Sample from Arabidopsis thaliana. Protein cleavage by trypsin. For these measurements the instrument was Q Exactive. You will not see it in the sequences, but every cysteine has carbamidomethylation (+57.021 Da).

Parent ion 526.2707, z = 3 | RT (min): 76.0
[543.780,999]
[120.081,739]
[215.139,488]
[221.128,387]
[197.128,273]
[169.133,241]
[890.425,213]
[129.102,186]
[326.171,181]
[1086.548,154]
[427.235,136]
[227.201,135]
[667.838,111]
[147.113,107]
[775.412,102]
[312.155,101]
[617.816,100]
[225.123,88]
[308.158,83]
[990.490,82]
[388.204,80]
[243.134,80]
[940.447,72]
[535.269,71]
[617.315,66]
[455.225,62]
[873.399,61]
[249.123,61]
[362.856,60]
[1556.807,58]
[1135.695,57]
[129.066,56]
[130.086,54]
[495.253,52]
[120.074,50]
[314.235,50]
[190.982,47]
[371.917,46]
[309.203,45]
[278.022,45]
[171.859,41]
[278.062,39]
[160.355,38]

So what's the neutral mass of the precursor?
Subtract 1.00728 from the m/z and multiply the result by 3: 1575.790 Da.

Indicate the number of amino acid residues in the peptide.
Length: 13 residues.

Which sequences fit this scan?
ELTFPVDERNTQK
Probability correct: 99%

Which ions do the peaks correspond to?
mz,ion
120.081,Imm-F
129.102,y1-H2O+
130.086,y1-NH3+
147.113,y1+
169.133,internal PV-CO
197.128,internal PV
215.139,a2+
221.128,internal TF-CO
225.123,b2-H2O+
243.134,b2+
249.123,internal TF
312.155,internal PVD
326.171,b3-H2O+
388.204,y6++
495.253,y8++
535.269,b9-H2O++
543.780,y9++
617.315,y10++
617.816,y10++ isotope
667.838,y11++
775.412,y6+
873.399,y7-NH3+
890.425,y7+
1086.548,y9+

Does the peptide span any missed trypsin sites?
The missed-cleavage count is 1, with no cut after R9.

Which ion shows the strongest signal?
m/z 543.780 = y9++; the last 9 residues (PVDERNTQK), charge 2+.